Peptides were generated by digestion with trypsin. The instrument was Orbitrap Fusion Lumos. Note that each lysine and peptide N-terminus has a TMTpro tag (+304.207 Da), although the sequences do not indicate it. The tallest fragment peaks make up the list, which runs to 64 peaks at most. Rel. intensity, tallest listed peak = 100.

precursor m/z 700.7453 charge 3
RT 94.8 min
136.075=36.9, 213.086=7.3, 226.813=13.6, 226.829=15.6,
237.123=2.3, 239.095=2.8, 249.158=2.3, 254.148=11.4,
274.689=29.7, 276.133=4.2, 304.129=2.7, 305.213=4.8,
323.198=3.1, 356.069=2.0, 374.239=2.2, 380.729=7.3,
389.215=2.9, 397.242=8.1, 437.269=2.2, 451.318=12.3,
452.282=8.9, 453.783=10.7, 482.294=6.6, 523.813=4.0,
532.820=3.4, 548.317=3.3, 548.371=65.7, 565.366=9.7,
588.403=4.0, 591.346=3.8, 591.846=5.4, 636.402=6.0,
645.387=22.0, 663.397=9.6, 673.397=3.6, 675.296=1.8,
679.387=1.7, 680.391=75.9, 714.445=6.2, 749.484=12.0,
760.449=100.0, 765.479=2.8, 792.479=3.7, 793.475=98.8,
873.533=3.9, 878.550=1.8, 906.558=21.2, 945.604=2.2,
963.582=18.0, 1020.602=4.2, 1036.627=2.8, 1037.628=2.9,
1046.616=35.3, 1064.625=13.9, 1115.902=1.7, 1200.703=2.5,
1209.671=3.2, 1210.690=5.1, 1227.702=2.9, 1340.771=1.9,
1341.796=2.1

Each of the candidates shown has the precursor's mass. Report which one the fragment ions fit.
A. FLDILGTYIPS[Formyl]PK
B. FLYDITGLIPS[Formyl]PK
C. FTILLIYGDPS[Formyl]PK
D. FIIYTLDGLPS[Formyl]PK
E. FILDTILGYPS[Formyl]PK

(A)

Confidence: 90%
What each peak is: 760.449: y4; 793.475: b4; 680.391: b3; 548.371: y2; 136.075: imm Y; 1046.616: b7-H2O; 274.689: y2^2; 645.387: y3-H2O; 906.558: b5; 963.582: b6; 1064.625: b7; 451.318: y1; 565.366: b2; 663.397: y3; 452.282: b1; 380.729: y4^2; 213.086: internal-PS[Formyl]; 305.213: intact tag; 873.533: y5; 1209.671: b8-H2O; 323.198: y3-H2O^2; 1037.628: a7 13C; 1036.627: a7; 765.479: a4; 437.269: y5^2; 1340.771: b9